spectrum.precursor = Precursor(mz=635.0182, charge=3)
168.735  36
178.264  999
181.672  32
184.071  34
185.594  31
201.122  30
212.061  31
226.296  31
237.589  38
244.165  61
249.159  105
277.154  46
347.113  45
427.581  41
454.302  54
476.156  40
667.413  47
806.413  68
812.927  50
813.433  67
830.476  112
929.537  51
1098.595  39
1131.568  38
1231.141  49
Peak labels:
- 244.165: y2 +PK
- 454.302: y4 +PL
- 667.413: y6 +NV
- 830.476: y7 +Y
- 929.537: y8 +V
- 806.413: b7
- 813.433: y15-NH3²⁺
Best match: LFEM[+15.9949]VLGPAVYNVPLPK
Est. probability: 90%
Molecular formula: C91H143N19O23S
Calculated monoisotopic mass: 1902.0325 Da
Precursor mass error: +0.1 ppm
Bond coverage: 6 of 16
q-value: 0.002
Protein match: MICOS complex subunit MIC60 (IMMT, A0A096NZY1)
Residues: 85-101
Order not fixed by the main ion series: L1-G7, P8-A9, N12-V13, P14-L15, P16-K17

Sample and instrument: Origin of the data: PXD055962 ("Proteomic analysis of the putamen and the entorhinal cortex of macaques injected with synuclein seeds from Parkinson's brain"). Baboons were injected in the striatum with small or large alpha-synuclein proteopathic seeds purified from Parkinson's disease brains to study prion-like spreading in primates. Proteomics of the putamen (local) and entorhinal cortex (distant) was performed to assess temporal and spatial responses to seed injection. For digestion, trypsin was used. How were the spectra acquired? On Orbitrap Fusion Lumos, using HCD.